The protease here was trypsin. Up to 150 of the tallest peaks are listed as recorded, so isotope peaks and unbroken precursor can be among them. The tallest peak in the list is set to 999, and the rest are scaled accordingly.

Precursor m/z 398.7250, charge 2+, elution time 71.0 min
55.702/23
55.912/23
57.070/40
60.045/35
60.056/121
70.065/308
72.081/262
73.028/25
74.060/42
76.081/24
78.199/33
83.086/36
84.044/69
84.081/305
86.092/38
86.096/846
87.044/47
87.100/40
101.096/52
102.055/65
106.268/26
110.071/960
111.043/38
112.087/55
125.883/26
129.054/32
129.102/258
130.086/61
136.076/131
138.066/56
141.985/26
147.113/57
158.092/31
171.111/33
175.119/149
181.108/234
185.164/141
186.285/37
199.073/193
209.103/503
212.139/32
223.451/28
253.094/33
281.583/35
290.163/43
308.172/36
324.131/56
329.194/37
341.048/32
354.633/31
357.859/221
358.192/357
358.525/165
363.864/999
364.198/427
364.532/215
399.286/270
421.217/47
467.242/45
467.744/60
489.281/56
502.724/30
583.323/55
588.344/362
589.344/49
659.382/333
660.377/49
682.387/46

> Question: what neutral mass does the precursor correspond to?
The m/z less the proton mass (1.00728), all multiplied by 2, is 795.435 Da.

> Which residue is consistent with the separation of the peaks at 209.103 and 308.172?
Delta = 99.069; match: valine (V) (residue mass 99.068).

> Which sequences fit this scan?
  HAVSLNR - fairly confident, 85%

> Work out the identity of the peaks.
{"175.119": "y1+", "489.281": "y4+", "588.344": "y5+", "659.382": "y6+", "209.103": "b2+", "308.172": "b3+", "158.092": "y1-NH3+", "290.163": "b3-H2O+", "181.108": "a2+", "171.111": "internal AV", "60.045": "immonium S", "72.081": "immonium V", "86.096": "immonium L/I", "110.071": "immonium H", "112.087": "immonium R-NH3", "87.100": "immonium L/I 13C", "589.344": "y5+ 13C"}

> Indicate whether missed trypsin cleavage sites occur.
The peptide contains none.